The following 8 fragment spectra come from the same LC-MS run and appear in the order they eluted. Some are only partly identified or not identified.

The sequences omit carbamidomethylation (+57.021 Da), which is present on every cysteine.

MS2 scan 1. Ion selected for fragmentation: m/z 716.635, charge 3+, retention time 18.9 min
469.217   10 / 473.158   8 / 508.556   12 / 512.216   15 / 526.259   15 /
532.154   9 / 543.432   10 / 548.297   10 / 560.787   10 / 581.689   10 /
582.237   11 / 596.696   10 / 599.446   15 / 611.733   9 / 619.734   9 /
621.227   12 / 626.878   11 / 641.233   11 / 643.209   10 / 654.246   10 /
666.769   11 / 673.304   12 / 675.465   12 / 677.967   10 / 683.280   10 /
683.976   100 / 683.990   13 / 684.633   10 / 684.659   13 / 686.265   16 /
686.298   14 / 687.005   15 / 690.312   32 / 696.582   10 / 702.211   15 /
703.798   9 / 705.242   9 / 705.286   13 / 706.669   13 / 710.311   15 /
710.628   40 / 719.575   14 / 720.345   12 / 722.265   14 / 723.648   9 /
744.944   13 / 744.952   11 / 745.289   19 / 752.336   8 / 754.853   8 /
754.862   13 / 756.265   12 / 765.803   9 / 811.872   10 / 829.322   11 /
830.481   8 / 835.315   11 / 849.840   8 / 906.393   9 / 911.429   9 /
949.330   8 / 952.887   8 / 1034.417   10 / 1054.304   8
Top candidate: RSS[Phospho]DDCHDHQTTPSLGVR
Posterior probability: 0.25
Also possible: RS[Phospho]SDDCHDHQTTPSLGVR (confidence 0.25); RSSDDCHDHQTT[Phospho]PSLGVR (confidence 0.05); another sequence or form (confidence 0.45)
Same sequence; the site is what is uncertain.
Explained peaks, taking the likeliest candidate:
469.217   10 "unassigned" / 473.158   8 "unassigned" / 508.556   12 "unassigned" / 512.216   15 "unassigned" / 526.259   15 "unassigned" /
532.154   9 "unassigned" / 543.432   10 "unassigned" / 548.297   10 "y10++" / 560.787   10 "unassigned" / 581.689   10 "unassigned" /
582.237   11 "unassigned" / 596.696   10 "unassigned" / 599.446   15 "unassigned" / 611.733   9 "unassigned" / 619.734   9 "unassigned" /
621.227   12 "unassigned" / 626.878   11 "unassigned" / 641.233   11 "unassigned" / 643.209   10 "unassigned" / 654.246   10 "unassigned" /
666.769   11 "unassigned" / 673.304   12 "unassigned" / 675.465   12 "unassigned" / 677.967   10 "unassigned" / 683.280   10 "unassigned" /
683.976   100 "precursor-H3PO4+++" / 683.990   13 "unassigned" / 684.633   10 "unassigned" / 684.659   13 "unassigned" / 686.265   16 "unassigned" /
686.298   14 "unassigned" / 687.005   15 "unassigned" / 690.312   32 "unassigned" / 696.582   10 "unassigned" / 702.211   15 "unassigned" /
703.798   9 "unassigned" / 705.242   9 "unassigned" / 705.286   13 "unassigned" / 706.669   13 "unassigned" / 710.311   15 "unassigned" /
710.628   40 "precursor-H2O+++" / 719.575   14 "unassigned" / 720.345   12 "unassigned" / 722.265   14 "unassigned" / 723.648   9 "unassigned" /
744.944   13 "unassigned" / 744.952   11 "unassigned" / 745.289   19 "unassigned" / 752.336   8 "unassigned" / 754.853   8 "unassigned" /
754.862   13 "unassigned" / 756.265   12 "unassigned" / 765.803   9 "unassigned" / 811.872   10 "y14++" / 829.322   11 "unassigned" /
830.481   8 "y8" / 835.315   11 "unassigned" / 849.840   8 "unassigned" / 906.393   9 "unassigned" / 911.429   9 "unassigned" /
949.330   8 "unassigned" / 952.887   8 "y16++" / 1034.417   10 "unassigned" / 1054.304   8 "unassigned"

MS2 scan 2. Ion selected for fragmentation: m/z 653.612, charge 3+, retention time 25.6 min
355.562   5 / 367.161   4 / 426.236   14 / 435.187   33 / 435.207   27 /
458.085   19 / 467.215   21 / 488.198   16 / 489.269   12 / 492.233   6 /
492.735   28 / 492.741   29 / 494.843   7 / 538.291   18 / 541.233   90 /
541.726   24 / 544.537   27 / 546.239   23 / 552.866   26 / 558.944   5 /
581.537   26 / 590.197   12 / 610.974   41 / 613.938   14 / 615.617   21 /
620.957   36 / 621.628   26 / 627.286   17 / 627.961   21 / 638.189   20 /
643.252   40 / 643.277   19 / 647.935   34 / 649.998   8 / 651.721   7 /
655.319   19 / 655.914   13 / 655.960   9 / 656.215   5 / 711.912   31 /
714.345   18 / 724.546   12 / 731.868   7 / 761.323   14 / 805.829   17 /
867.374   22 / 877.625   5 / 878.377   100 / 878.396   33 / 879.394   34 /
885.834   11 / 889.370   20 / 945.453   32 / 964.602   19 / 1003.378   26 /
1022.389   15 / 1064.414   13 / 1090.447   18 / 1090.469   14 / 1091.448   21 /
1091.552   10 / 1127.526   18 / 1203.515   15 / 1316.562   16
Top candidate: RYRS[Phospho]PEPDPY[Phospho]LSYR
Posterior probability: 0.35
Also possible: RY[Phospho]RSPEPDPY[Phospho]LSYR (confidence 0.30); RYRS[Phospho]PEPDPYLSY[Phospho]R (confidence 0.15); RY[Phospho]RSPEPDPYLSY[Phospho]R (confidence 0.10)
Same sequence; the site is what is uncertain.
Explained peaks, taking the likeliest candidate:
355.562   5 "unassigned" / 367.161   4 "unassigned" / 426.236   14 "unassigned" / 435.187   33 "b6++" / 435.207   27 "unassigned" /
458.085   19 "unassigned" / 467.215   21 "unassigned" / 488.198   16 "y7-H2O++" / 489.269   12 "unassigned" / 492.233   6 "b8-H3PO4++" /
492.735   28 "unassigned" / 492.741   29 "unassigned" / 494.843   7 "unassigned" / 538.291   18 "y4" / 541.233   90 "b8++" /
541.726   24 "unassigned" / 544.537   27 "unassigned" / 546.239   23 "unassigned" / 552.866   26 "unassigned" / 558.944   5 "unassigned" /
581.537   26 "unassigned" / 590.197   12 "unassigned" / 610.974   41 "unassigned" / 613.938   14 "unassigned" / 615.617   21 "unassigned" /
620.957   36 "precursor-H3PO4+++" / 621.628   26 "unassigned" / 627.286   17 "unassigned" / 627.961   21 "unassigned" / 638.189   20 "unassigned" /
643.252   40 "unassigned" / 643.277   19 "b4" / 647.935   34 "precursor-NH3+++" / 649.998   8 "unassigned" / 651.721   7 "unassigned" /
655.319   19 "unassigned" / 655.914   13 "unassigned" / 655.960   9 "unassigned" / 656.215   5 "unassigned" / 711.912   31 "unassigned" /
714.345   18 "unassigned" / 724.546   12 "unassigned" / 731.868   7 "unassigned" / 761.323   14 "unassigned" / 805.829   17 "unassigned" /
867.374   22 "unassigned" / 877.625   5 "unassigned" / 878.377   100 "y6" / 878.396   33 "unassigned" / 879.394   34 "unassigned" /
885.834   11 "unassigned" / 889.370   20 "unassigned" / 945.453   32 "unassigned" / 964.602   19 "unassigned" / 1003.378   26 "unassigned" /
1022.389   15 "unassigned" / 1064.414   13 "b8-NH3" / 1090.447   18 "unassigned" / 1090.469   14 "y8" / 1091.448   21 "unassigned" /
1091.552   10 "unassigned" / 1127.526   18 "unassigned" / 1203.515   15 "unassigned" / 1316.562   16 "y10"

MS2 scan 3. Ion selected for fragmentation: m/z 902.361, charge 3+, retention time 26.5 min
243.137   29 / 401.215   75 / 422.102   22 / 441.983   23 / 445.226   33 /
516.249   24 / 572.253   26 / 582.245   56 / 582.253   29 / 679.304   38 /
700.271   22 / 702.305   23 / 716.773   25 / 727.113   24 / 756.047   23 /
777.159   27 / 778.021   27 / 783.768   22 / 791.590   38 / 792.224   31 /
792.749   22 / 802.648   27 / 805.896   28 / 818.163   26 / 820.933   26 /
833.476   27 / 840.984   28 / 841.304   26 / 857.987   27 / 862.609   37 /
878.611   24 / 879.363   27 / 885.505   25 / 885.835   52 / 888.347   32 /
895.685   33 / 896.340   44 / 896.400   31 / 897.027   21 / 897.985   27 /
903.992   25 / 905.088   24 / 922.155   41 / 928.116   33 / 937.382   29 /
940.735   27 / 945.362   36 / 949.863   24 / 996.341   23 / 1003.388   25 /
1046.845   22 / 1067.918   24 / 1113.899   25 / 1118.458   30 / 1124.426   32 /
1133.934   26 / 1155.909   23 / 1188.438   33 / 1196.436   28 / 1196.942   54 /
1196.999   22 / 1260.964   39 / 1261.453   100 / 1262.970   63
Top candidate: ALEEEEDDRPY[Phospho]DPEEEYDPER
Posterior probability: 0.90
Explained peaks:
243.137   29 "unassigned" / 401.215   75 "y3" / 422.102   22 "unassigned" / 441.983   23 "unassigned" / 445.226   33 "unassigned" /
516.249   24 "y4" / 572.253   26 "b5" / 582.245   56 "y9++" / 582.253   29 "unassigned" / 679.304   38 "y5" /
700.271   22 "unassigned" / 702.305   23 "unassigned" / 716.773   25 "unassigned" / 727.113   24 "unassigned" / 756.047   23 "unassigned" /
777.159   27 "unassigned" / 778.021   27 "unassigned" / 783.768   22 "unassigned" / 791.590   38 "unassigned" / 792.224   31 "unassigned" /
792.749   22 "unassigned" / 802.648   27 "unassigned" / 805.896   28 "unassigned" / 818.163   26 "unassigned" / 820.933   26 "unassigned" /
833.476   27 "unassigned" / 840.984   28 "unassigned" / 841.304   26 "unassigned" / 857.987   27 "unassigned" / 862.609   37 "unassigned" /
878.611   24 "unassigned" / 879.363   27 "unassigned" / 885.505   25 "unassigned" / 885.835   52 "unassigned" / 888.347   32 "unassigned" /
895.685   33 "unassigned" / 896.340   44 "precursor-H2O+++" / 896.400   31 "unassigned" / 897.027   21 "unassigned" / 897.985   27 "unassigned" /
903.992   25 "unassigned" / 905.088   24 "unassigned" / 922.155   41 "unassigned" / 928.116   33 "unassigned" / 937.382   29 "y7" /
940.735   27 "unassigned" / 945.362   36 "y14++" / 949.863   24 "unassigned" / 996.341   23 "unassigned" / 1003.388   25 "unassigned" /
1046.845   22 "unassigned" / 1067.918   24 "unassigned" / 1113.899   25 "unassigned" / 1118.458   30 "unassigned" / 1124.426   32 "unassigned" /
1133.934   26 "unassigned" / 1155.909   23 "unassigned" / 1188.438   33 "unassigned" / 1196.436   28 "y18++" / 1196.942   54 "y18++ M+1" /
1196.999   22 "unassigned" / 1260.964   39 "y19++" / 1261.453   100 "unassigned" / 1262.970   63 "unassigned"

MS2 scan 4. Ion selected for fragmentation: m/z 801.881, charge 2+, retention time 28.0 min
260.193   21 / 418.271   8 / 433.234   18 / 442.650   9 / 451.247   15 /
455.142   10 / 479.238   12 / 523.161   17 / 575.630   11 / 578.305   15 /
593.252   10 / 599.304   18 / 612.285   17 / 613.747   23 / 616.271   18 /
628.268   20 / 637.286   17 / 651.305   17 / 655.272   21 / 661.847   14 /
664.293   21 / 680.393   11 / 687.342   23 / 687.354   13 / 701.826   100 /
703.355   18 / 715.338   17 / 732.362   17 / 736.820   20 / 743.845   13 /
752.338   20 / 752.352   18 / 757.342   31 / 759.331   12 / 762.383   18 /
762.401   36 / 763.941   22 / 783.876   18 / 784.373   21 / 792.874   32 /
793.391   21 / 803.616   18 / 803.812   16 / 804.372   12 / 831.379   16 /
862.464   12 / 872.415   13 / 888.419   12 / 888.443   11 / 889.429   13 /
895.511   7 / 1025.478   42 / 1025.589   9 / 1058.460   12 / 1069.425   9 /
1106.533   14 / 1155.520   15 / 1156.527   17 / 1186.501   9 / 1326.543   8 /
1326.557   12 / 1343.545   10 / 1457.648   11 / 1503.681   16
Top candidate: VTTFEHQY[Phospho]VSAIK
Posterior probability: 0.99
Explained peaks:
260.193   21 "y2" / 418.271   8 "y4" / 433.234   18 "unassigned" / 442.650   9 "unassigned" / 451.247   15 "unassigned" /
455.142   10 "unassigned" / 479.238   12 "unassigned" / 523.161   17 "unassigned" / 575.630   11 "unassigned" / 578.305   15 "unassigned" /
593.252   10 "b9++" / 599.304   18 "unassigned" / 612.285   17 "unassigned" / 613.747   23 "unassigned" / 616.271   18 "unassigned" /
628.268   20 "unassigned" / 637.286   17 "unassigned" / 651.305   17 "y10++" / 655.272   21 "unassigned" / 661.847   14 "unassigned" /
664.293   21 "unassigned" / 680.393   11 "unassigned" / 687.342   23 "a6" / 687.354   13 "unassigned" / 701.826   100 "y11++" /
703.355   18 "unassigned" / 715.338   17 "b6" / 732.362   17 "unassigned" / 736.820   20 "unassigned" / 743.845   13 "y12-NH3++" /
752.338   20 "unassigned" / 752.352   18 "y12++" / 757.342   31 "unassigned" / 759.331   12 "unassigned" / 762.383   18 "unassigned" /
762.401   36 "unassigned" / 763.941   22 "unassigned" / 783.876   18 "unassigned" / 784.373   21 "unassigned" / 792.874   32 "precursor-H2O++" /
793.391   21 "unassigned" / 803.616   18 "unassigned" / 803.812   16 "unassigned" / 804.372   12 "unassigned" / 831.379   16 "unassigned" /
862.464   12 "unassigned" / 872.415   13 "unassigned" / 888.419   12 "y7" / 888.443   11 "unassigned" / 889.429   13 "y7 M+1" /
895.511   7 "unassigned" / 1025.478   42 "y8" / 1025.589   9 "unassigned" / 1058.460   12 "unassigned" / 1069.425   9 "unassigned" /
1106.533   14 "unassigned" / 1155.520   15 "unassigned" / 1156.527   17 "unassigned" / 1186.501   9 "unassigned" / 1326.543   8 "b11-NH3" /
1326.557   12 "unassigned" / 1343.545   10 "b11" / 1457.648   11 "unassigned" / 1503.681   16 "y12"

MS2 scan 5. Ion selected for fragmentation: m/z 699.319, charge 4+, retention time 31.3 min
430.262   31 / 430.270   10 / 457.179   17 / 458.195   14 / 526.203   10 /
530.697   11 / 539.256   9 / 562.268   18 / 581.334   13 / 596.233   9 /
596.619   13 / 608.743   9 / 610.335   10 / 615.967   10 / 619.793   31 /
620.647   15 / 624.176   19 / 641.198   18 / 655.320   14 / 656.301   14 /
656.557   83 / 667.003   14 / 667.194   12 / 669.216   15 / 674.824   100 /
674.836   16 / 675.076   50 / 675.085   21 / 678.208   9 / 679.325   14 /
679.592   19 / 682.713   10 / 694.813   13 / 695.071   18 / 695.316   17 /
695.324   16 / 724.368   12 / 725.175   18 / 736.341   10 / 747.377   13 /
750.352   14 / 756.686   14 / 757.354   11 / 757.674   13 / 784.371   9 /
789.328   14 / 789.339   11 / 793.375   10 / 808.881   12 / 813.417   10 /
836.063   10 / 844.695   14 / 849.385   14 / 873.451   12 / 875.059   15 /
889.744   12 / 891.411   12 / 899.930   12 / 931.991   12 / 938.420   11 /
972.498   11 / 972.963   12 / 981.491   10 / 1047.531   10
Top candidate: GDFHS[Phospho]PIVLGRPPNTEDRES[Phospho]PSVK
Posterior probability: 0.55
Also possible: another sequence or form (confidence 0.45)
Explained peaks:
430.262   31 "unassigned" / 430.270   10 "y4" / 457.179   17 "b4" / 458.195   14 "b8-H2O++" / 526.203   10 "b5-H3PO4" /
530.697   11 "unassigned" / 539.256   9 "unassigned" / 562.268   18 "unassigned" / 581.334   13 "unassigned" / 596.233   9 "unassigned" /
596.619   13 "unassigned" / 608.743   9 "unassigned" / 610.335   10 "unassigned" / 615.967   10 "unassigned" / 619.793   31 "unassigned" /
620.647   15 "unassigned" / 624.176   19 "b5" / 641.198   18 "unassigned" / 655.320   14 "unassigned" / 656.301   14 "y22++++" /
656.557   83 "unassigned" / 667.003   14 "unassigned" / 667.194   12 "unassigned" / 669.216   15 "unassigned" / 674.824   100 "precursor-H3PO4++++" /
674.836   16 "unassigned" / 675.076   50 "precursor-H3PO4++++ M+1" / 675.085   21 "unassigned" / 678.208   9 "unassigned" / 679.325   14 "unassigned" /
679.592   19 "unassigned" / 682.713   10 "unassigned" / 694.813   13 "precursor-H2O++++" / 695.071   18 "precursor-NH3++++" / 695.316   17 "precursor-NH3++++ M+1" /
695.324   16 "precursor-NH3++++ M+1" / 724.368   12 "y19+++" / 725.175   18 "unassigned" / 736.341   10 "b7-H3PO4" / 747.377   13 "unassigned" /
750.352   14 "unassigned" / 756.686   14 "unassigned" / 757.354   11 "unassigned" / 757.674   13 "unassigned" / 784.371   9 "b14++" /
789.328   14 "unassigned" / 789.339   11 "unassigned" / 793.375   10 "unassigned" / 808.881   12 "unassigned" / 813.417   10 "unassigned" /
836.063   10 "unassigned" / 844.695   14 "unassigned" / 849.385   14 "unassigned" / 873.451   12 "unassigned" / 875.059   15 "unassigned" /
889.744   12 "unassigned" / 891.411   12 "unassigned" / 899.930   12 "unassigned" / 931.991   12 "y17-H3PO4++" / 938.420   11 "unassigned" /
972.498   11 "unassigned" / 972.963   12 "unassigned" / 981.491   10 "unassigned" / 1047.531   10 "unassigned"

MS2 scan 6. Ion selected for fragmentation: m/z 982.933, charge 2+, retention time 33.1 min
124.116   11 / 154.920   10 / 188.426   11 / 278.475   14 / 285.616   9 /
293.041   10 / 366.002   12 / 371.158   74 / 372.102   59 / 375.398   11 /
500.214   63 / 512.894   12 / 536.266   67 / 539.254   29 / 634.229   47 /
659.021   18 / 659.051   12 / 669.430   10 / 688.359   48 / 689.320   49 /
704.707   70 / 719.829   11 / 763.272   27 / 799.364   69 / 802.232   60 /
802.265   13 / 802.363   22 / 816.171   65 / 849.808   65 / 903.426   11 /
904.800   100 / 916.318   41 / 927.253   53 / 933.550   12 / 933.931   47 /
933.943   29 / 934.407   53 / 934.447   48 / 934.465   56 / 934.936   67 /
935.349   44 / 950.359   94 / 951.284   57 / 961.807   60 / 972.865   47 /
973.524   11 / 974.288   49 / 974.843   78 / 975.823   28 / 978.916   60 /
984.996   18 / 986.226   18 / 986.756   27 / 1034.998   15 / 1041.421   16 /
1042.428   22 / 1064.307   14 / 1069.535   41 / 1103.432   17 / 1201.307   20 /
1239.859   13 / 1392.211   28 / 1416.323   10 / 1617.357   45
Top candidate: APSDTGSLS[Phospho]PPWDQDRR
Posterior probability: 0.45
Also possible: APSDTGS[Phospho]LSPPWDQDRR (confidence 0.10); another sequence or form (confidence 0.45)
Same sequence; the site is what is uncertain.
Explained peaks, taking the likeliest candidate:
124.116   11 "unassigned" / 154.920   10 "unassigned" / 188.426   11 "unassigned" / 278.475   14 "unassigned" / 285.616   9 "unassigned" /
293.041   10 "unassigned" / 366.002   12 "unassigned" / 371.158   74 "b4" / 372.102   59 "unassigned" / 375.398   11 "unassigned" /
500.214   63 "unassigned" / 512.894   12 "unassigned" / 536.266   67 "unassigned" / 539.254   29 "unassigned" / 634.229   47 "unassigned" /
659.021   18 "unassigned" / 659.051   12 "unassigned" / 669.430   10 "unassigned" / 688.359   48 "unassigned" / 689.320   49 "y5" /
704.707   70 "unassigned" / 719.829   11 "unassigned" / 763.272   27 "unassigned" / 799.364   69 "unassigned" / 802.232   60 "unassigned" /
802.265   13 "unassigned" / 802.363   22 "unassigned" / 816.171   65 "unassigned" / 849.808   65 "unassigned" / 903.426   11 "unassigned" /
904.800   100 "unassigned" / 916.318   41 "unassigned" / 927.253   53 "unassigned" / 933.550   12 "unassigned" / 933.931   47 "unassigned" /
933.943   29 "precursor-H3PO4++" / 934.407   53 "unassigned" / 934.447   48 "precursor-H3PO4++ M+1" / 934.465   56 "unassigned" / 934.936   67 "unassigned" /
935.349   44 "unassigned" / 950.359   94 "unassigned" / 951.284   57 "unassigned" / 961.807   60 "unassigned" / 972.865   47 "unassigned" /
973.524   11 "unassigned" / 974.288   49 "unassigned" / 974.843   78 "unassigned" / 975.823   28 "unassigned" / 978.916   60 "unassigned" /
984.996   18 "unassigned" / 986.226   18 "unassigned" / 986.756   27 "unassigned" / 1034.998   15 "unassigned" / 1041.421   16 "unassigned" /
1042.428   22 "unassigned" / 1064.307   14 "unassigned" / 1069.535   41 "y8" / 1103.432   17 "unassigned" / 1201.307   20 "unassigned" /
1239.859   13 "unassigned" / 1392.211   28 "unassigned" / 1416.323   10 "unassigned" / 1617.357   45 "unassigned"

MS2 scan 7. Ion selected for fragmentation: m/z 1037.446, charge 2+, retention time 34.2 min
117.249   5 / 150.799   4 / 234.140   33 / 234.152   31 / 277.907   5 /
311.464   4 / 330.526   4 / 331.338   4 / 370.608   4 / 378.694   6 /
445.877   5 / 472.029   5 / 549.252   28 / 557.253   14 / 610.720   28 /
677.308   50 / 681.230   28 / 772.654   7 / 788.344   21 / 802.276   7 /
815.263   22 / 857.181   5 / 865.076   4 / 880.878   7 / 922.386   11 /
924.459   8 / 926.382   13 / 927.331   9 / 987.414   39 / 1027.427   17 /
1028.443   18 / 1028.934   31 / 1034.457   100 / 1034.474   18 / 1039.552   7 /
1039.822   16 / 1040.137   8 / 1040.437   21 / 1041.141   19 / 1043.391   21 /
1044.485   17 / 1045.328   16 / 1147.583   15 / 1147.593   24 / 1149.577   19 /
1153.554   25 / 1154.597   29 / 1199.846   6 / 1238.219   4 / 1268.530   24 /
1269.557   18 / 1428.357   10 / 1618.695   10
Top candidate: [Gln->pyro-Glu]-QDTKY[Phospho]DLILDEQAEDSK
Posterior probability: 0.90
Explained peaks:
117.249   5 "unassigned" / 150.799   4 "unassigned" / 234.140   33 "y2" / 234.152   31 "unassigned" / 277.907   5 "unassigned" /
311.464   4 "unassigned" / 330.526   4 "unassigned" / 331.338   4 "unassigned" / 370.608   4 "unassigned" / 378.694   6 "unassigned" /
445.877   5 "unassigned" / 472.029   5 "unassigned" / 549.252   28 "y5" / 557.253   14 "unassigned" / 610.720   28 "unassigned" /
677.308   50 "y6" / 681.230   28 "b5-H2O" / 772.654   7 "unassigned" / 788.344   21 "y7-H2O" / 802.276   7 "unassigned" /
815.263   22 "unassigned" / 857.181   5 "unassigned" / 865.076   4 "unassigned" / 880.878   7 "unassigned" / 922.386   11 "unassigned" /
924.459   8 "unassigned" / 926.382   13 "unassigned" / 927.331   9 "b7" / 987.414   39 "unassigned" / 1027.427   17 "unassigned" /
1028.443   18 "precursor-H2O++" / 1028.934   31 "precursor-NH3++" / 1034.457   100 "y9" / 1034.474   18 "unassigned" / 1039.552   7 "unassigned" /
1039.822   16 "unassigned" / 1040.137   8 "unassigned" / 1040.437   21 "b8" / 1041.141   19 "unassigned" / 1043.391   21 "unassigned" /
1044.485   17 "unassigned" / 1045.328   16 "unassigned" / 1147.583   15 "unassigned" / 1147.593   24 "unassigned" / 1149.577   19 "unassigned" /
1153.554   25 "unassigned" / 1154.597   29 "unassigned" / 1199.846   6 "unassigned" / 1238.219   4 "unassigned" / 1268.530   24 "b10" /
1269.557   18 "unassigned" / 1428.357   10 "unassigned" / 1618.695   10 "y13"

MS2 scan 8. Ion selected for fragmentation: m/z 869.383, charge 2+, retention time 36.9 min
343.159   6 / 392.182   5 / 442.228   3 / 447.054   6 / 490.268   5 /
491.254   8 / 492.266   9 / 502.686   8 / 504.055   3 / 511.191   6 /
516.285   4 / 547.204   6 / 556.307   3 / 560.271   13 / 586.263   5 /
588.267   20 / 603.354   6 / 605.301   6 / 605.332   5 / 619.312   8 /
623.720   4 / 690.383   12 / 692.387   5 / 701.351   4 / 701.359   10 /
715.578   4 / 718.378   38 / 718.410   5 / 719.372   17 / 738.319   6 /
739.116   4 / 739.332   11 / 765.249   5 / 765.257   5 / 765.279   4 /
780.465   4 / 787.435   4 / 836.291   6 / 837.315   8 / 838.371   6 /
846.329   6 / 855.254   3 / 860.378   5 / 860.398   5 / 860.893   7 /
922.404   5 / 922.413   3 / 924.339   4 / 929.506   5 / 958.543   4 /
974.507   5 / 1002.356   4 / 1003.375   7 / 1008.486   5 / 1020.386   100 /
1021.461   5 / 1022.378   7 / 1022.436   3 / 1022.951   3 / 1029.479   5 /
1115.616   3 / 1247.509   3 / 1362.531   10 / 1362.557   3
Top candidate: VYLDNLPSASMY[Phospho]ER
Posterior probability: 0.85
Also possible: VYLDNLPSAS[Phospho]MYER (confidence 0.10)
Same sequence; the site is what is uncertain.
Explained peaks, taking the likeliest candidate:
343.159   6 "LDN internal" / 392.182   5 "YLD internal" / 442.228   3 "unassigned" / 447.054   6 "unassigned" / 490.268   5 "unassigned" /
491.254   8 "b4" / 492.266   9 "unassigned" / 502.686   8 "unassigned" / 504.055   3 "unassigned" / 511.191   6 "unassigned" /
516.285   4 "unassigned" / 547.204   6 "unassigned" / 556.307   3 "unassigned" / 560.271   13 "unassigned" / 586.263   5 "unassigned" /
588.267   20 "b5-NH3" / 603.354   6 "unassigned" / 605.301   6 "b5" / 605.332   5 "unassigned" / 619.312   8 "unassigned" /
623.720   4 "unassigned" / 690.383   12 "a6" / 692.387   5 "unassigned" / 701.351   4 "b6-NH3" / 701.359   10 "unassigned" /
715.578   4 "unassigned" / 718.378   38 "b6" / 718.410   5 "unassigned" / 719.372   17 "unassigned" / 738.319   6 "y12++" /
739.116   4 "unassigned" / 739.332   11 "unassigned" / 765.249   5 "unassigned" / 765.257   5 "y5" / 765.279   4 "unassigned" /
780.465   4 "unassigned" / 787.435   4 "unassigned" / 836.291   6 "y6" / 837.315   8 "unassigned" / 838.371   6 "unassigned" /
846.329   6 "unassigned" / 855.254   3 "unassigned" / 860.378   5 "precursor-H2O++" / 860.398   5 "unassigned" / 860.893   7 "unassigned" /
922.404   5 "unassigned" / 922.413   3 "unassigned" / 924.339   4 "unassigned" / 929.506   5 "unassigned" / 958.543   4 "unassigned" /
974.507   5 "unassigned" / 1002.356   4 "y8-H2O" / 1003.375   7 "y8-NH3" / 1008.486   5 "unassigned" / 1020.386   100 "y8" /
1021.461   5 "unassigned" / 1022.378   7 "unassigned" / 1022.436   3 "unassigned" / 1022.951   3 "unassigned" / 1029.479   5 "unassigned" /
1115.616   3 "unassigned" / 1247.509   3 "y10" / 1362.531   10 "y11" / 1362.557   3 "unassigned"

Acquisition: The material is from Homo sapiens. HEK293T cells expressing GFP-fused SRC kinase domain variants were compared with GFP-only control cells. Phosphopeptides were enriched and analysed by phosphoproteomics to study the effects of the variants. Recorded for this sample: strain: HEK293T; material: cell lysate; extract: TiO2 phosphopeptide enrichment. The protein sample was treated with trypsin for digestion.